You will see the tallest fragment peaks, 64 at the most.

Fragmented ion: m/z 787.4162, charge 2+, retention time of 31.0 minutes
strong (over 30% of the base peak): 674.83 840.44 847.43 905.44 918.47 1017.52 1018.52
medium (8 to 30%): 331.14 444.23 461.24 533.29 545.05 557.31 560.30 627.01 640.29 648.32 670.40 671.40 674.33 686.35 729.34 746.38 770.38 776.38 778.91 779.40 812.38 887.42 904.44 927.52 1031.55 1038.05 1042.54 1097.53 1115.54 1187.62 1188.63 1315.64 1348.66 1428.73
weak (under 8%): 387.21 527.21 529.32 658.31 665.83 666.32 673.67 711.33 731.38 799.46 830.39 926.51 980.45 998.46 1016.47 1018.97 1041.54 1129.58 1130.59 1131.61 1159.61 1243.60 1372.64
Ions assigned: 533.29: y5; 648.32: y6; 776.38: y7; 904.44: y8; 1017.52: y9; 1187.62: y11; 674.33: y12^2; 387.21: b3; 444.23: b4; 557.31: b5; 670.40: b6; 926.51: b8; 1041.54: b9; 887.42: y8-17; 529.32: a5; 331.14: IC(cam)G internal
Candidates:
#1 IIC(cam)GILQQDSGEIK	99%
Modified residues: carbamidomethylation on C3; Monoisotopic mass: 1572.8181 Da; Observed mass: 1572.818 Da; Order taken from the database: S10-K14

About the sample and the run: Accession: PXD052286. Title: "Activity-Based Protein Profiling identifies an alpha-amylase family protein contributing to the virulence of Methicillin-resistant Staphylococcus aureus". The sample is from Staphylococcus aureus. Experimental condition: strain: USA300 JE2; material: cells; medium: tryptic soy agar with 100 mM MgCl2; time: 24 h growth; extract: streptavidin enrichment of probe-labelled proteins. The digesting enzyme was trypsin. Instrument: LTQ Orbitrap; fragmentation: CID.